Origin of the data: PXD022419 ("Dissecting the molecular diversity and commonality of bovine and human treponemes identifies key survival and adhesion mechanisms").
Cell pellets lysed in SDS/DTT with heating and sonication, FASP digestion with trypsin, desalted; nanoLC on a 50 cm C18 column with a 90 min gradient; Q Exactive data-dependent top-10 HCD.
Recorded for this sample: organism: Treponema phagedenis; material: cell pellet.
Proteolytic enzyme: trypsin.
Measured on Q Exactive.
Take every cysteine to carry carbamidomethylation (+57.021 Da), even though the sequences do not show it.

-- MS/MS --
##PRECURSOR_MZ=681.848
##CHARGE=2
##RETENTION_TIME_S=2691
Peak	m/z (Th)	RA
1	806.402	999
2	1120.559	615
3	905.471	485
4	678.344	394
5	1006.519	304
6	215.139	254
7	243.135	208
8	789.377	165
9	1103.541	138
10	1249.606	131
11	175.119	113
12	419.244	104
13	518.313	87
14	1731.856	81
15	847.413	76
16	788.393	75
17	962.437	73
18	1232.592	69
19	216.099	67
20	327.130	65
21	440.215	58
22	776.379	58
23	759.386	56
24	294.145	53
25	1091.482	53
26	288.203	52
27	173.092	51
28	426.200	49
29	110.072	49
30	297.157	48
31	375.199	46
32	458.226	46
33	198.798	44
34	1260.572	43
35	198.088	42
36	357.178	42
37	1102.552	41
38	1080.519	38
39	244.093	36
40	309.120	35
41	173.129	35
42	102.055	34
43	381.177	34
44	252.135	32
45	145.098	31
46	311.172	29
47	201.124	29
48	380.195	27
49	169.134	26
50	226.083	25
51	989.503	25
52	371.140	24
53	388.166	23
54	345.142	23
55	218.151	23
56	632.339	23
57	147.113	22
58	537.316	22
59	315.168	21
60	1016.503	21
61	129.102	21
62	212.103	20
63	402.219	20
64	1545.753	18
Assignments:
175.119	y1 +R
288.203	y2 +L
419.244	y3 +M
518.313	y4 +V
678.344	y5 +C
806.402	y6 +Q
905.471	y7 +V
1006.519	y8 +T
1120.559	y9 +N
1249.606	y10 +E
243.135	b2 +IE
357.178	b3 +N
458.226	b4 +T
402.219	y3-NH3
789.377	y6-NH3
1102.552	y9-H2O
1103.541	y9-NH3
440.215	b4-H2O
215.139	a2
173.129	int TV-CO
198.088	int NT-H2O
201.124	int TV
216.099	int NT
226.083	int EN-H2O
244.093	int EN
297.157	int NTV-H2O
315.168	int NTV
327.130	int ENT-H2O
345.142	int ENT
388.166	int VQC
102.055	imm E
Call: IENTVQCVMLR
Certainty: near certain, 99%
Formula: C56H99N17O18S2 | Explained intensity: 78% | Backbone bonds with an ion: 10 of 10 | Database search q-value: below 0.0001 | Protein: Uracil phosphoribosyltransferase (upp, A0A0B7GS01) | Residues: 161-171 | Order not shown by the fragments: none